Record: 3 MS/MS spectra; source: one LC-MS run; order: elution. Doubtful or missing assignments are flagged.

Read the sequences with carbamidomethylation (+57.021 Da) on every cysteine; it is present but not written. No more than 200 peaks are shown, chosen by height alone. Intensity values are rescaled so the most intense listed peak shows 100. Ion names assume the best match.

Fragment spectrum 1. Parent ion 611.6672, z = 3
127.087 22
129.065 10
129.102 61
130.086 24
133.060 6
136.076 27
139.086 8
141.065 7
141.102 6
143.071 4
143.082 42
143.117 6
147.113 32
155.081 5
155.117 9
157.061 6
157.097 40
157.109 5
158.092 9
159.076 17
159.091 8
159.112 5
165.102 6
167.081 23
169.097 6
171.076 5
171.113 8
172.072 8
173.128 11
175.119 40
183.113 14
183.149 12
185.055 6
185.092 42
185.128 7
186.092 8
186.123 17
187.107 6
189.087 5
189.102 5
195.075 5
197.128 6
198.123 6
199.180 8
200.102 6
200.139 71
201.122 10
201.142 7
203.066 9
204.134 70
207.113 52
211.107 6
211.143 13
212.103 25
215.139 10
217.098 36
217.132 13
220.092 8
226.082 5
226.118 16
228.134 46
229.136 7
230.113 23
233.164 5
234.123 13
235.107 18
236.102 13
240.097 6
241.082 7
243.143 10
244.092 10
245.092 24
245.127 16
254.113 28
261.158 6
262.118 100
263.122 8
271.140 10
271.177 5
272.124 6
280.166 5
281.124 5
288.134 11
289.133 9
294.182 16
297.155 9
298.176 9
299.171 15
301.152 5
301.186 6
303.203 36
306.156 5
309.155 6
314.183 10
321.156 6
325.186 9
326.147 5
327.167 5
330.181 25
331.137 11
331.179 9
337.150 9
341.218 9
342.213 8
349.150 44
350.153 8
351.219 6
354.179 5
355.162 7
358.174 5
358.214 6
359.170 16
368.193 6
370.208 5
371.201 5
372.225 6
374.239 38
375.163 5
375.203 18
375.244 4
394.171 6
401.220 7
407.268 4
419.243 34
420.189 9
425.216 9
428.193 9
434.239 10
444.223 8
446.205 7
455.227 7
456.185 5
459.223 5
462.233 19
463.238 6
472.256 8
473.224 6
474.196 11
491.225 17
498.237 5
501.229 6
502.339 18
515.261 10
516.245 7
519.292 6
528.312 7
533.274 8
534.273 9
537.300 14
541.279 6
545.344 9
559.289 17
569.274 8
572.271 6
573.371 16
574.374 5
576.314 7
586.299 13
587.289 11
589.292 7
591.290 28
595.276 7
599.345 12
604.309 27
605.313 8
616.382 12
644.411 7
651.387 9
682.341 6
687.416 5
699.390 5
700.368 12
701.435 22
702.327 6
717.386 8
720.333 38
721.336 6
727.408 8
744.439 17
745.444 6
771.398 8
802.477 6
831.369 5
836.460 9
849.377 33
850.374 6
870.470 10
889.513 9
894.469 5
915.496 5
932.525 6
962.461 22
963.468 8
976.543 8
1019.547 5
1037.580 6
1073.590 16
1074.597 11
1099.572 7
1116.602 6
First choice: no confident match
Neutral mass: 1831.980 Da

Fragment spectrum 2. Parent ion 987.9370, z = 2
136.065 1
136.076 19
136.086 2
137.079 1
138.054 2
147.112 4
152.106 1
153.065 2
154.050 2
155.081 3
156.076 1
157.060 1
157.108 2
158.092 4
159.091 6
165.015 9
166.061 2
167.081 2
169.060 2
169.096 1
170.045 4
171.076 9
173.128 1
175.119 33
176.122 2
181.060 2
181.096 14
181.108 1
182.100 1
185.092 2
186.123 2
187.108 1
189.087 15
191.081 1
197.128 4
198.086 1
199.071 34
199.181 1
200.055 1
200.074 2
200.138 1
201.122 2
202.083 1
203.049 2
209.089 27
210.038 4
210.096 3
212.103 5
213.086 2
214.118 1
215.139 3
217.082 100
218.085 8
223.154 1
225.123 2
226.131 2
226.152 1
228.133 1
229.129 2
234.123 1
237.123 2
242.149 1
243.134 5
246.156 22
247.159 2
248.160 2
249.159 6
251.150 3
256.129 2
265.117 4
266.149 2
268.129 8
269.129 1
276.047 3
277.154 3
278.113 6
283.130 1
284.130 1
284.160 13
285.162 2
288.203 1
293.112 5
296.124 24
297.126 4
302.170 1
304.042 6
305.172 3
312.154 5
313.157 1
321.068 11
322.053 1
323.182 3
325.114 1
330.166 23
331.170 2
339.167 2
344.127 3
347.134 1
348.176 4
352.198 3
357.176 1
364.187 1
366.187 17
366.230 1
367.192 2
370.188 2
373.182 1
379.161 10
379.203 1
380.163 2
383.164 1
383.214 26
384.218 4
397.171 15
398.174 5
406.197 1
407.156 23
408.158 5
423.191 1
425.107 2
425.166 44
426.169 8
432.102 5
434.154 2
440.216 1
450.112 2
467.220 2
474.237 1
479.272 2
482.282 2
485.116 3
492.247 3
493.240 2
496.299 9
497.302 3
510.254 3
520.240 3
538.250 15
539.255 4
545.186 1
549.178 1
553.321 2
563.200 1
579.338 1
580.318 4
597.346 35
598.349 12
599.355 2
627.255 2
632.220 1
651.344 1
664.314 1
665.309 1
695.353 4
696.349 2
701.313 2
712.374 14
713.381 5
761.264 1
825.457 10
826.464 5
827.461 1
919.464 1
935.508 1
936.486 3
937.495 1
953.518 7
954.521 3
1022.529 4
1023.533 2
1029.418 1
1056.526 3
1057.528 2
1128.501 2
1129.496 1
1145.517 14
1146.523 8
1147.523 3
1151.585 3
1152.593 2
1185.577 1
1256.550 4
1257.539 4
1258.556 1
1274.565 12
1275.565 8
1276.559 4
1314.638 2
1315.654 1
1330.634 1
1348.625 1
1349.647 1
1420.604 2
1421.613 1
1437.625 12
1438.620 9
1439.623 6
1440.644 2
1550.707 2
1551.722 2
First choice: not identified
Neutral mass: 1973.859 Da

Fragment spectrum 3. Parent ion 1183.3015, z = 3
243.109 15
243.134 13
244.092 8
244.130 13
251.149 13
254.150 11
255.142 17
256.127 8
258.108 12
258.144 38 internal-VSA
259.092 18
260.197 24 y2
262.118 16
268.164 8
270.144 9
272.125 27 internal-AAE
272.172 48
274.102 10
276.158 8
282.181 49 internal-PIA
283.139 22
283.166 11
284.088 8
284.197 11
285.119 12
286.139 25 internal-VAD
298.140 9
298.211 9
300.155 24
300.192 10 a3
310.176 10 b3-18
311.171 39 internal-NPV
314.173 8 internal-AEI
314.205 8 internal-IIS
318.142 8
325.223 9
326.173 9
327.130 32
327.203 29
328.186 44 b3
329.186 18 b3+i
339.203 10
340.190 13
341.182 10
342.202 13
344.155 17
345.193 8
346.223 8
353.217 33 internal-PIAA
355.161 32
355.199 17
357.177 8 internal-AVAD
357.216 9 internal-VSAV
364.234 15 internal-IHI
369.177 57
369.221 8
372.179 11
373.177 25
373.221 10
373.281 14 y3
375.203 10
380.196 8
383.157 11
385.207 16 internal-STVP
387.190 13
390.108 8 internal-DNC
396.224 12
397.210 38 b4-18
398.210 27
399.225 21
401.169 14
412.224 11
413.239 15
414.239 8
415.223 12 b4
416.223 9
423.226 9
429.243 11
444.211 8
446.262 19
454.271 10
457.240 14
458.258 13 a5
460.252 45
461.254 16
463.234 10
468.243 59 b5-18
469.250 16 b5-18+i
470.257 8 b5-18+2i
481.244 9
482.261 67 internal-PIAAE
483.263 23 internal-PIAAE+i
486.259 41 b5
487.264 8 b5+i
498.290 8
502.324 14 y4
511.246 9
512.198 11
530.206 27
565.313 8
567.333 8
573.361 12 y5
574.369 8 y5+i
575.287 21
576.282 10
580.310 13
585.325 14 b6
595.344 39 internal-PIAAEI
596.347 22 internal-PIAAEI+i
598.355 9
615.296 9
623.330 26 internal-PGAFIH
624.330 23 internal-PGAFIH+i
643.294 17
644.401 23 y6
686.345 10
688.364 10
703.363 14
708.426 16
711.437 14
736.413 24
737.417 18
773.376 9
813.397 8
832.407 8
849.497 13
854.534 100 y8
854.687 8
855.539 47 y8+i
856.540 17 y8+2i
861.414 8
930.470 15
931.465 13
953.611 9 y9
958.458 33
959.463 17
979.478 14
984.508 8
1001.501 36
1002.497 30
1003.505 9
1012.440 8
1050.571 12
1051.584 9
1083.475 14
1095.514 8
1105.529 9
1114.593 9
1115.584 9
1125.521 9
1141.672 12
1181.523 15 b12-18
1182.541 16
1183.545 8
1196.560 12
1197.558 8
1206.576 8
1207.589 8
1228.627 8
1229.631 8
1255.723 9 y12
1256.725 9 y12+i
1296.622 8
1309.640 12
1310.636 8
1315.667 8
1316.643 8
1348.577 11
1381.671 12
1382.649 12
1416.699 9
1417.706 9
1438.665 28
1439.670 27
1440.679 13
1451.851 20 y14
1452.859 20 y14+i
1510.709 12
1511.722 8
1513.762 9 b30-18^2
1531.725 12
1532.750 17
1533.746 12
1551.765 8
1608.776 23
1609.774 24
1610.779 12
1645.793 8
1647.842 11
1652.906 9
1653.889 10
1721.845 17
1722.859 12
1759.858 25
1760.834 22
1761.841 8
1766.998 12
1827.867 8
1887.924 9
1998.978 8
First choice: DLVSAVADNCPGAFIHIISNPVNSTVPIAAEILK with an M+2 precursor [0.75]; else DLVSAVADNCPGAFIHIISN[+0.9840]PVNSTVPIAAEILK with an M+1 precursor [0.10]
A deamidated peptide is hard to tell from a heavier isotope of the unmodified one.
Neutral mass: 3546.883 Da (M+2 peak)

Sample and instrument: enzyme=trypsin. Fragmented using HCD.